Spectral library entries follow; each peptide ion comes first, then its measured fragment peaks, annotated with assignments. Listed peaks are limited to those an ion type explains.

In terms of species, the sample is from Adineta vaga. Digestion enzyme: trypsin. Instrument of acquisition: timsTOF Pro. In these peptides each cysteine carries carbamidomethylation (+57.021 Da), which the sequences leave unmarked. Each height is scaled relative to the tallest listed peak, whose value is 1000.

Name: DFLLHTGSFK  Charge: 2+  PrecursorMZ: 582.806
> 235.108 83 <a2>
> 239.116 157 <internal HT>
> 263.103 220 <b2>
> 294.181 57 <y2>
> 376.190 201 <b3>
> 381.214 60 <y3>
> 383.170 123 <internal HTGS>
> 386.210 87 <y7-H2O²⁺>
> 438.234 96 <y4>
> 489.274 76 <b4>
> 539.285 686 <y5>
> 573.809 56 <parent-H2O²⁺>
> 574.286 77 <parent-NH3²⁺>
> 598.334 71 <a5>
> 626.336 73 <b5>
> 658.332 258 <y6-H2O>
> 676.341 1000 <y6>
> 771.423 148 <y7-H2O>
> 784.403 75 <b7>
> 789.425 851 <y7>
> 853.417 74 <b8-H2O>
> 884.497 72 <y8-H2O>
> 902.516 254 <y8>
> 1049.576 241 <y9>
Reliability: confident

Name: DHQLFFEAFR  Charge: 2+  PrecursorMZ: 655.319
> 253.094 192 <b2>
> 381.153 257 <b3>
> 641.308 102 <b5>
> 646.315 145 <parent-H2O²⁺>
> 646.807 150 <parent-NH3²⁺>
> 647.308 229 <parent-NH3²⁺ M+1>
> 669.338 158 <y5>
> 788.380 94 <b6>
> 816.404 537 <y6>
> 929.491 685 <y7>
> 1040.526 138 <y8-NH3>
> 1057.547 540 <y8>
> 1194.608 339 <y9>
> 1309.640 1000 <parent>
Reliability: confident

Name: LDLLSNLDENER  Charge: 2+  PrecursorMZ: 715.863
> 229.120 62 <b2>
> 314.207 28 <a3>
> 342.203 306 <b3>
> 418.206 29 <y3>
> 427.293 74 <a4>
> 429.238 30 <internal DLLS>
> 455.289 56 <b4>
> 514.325 30 <a5>
> 542.319 61 <b5>
> 547.250 146 <y4>
> 592.798 30 <y10-H2O²⁺>
> 638.348 40 <b6-H2O>
> 639.338 33 <b6-NH3>
> 662.275 403 <y5>
> 741.452 23 <a7>
> 769.446 45 <b7>
> 775.359 304 <y6>
> 872.376 34 <y7-NH3>
> 889.402 325 <y7>
> 959.410 53 <y8-NH3>
> 976.434 1000 <y8>
> 1071.498 36 <y9-H2O>
> 1089.520 445 <y9>
> 1185.577 65 <y10-NH3>
> 1202.602 136 <y10>
Reliability: confident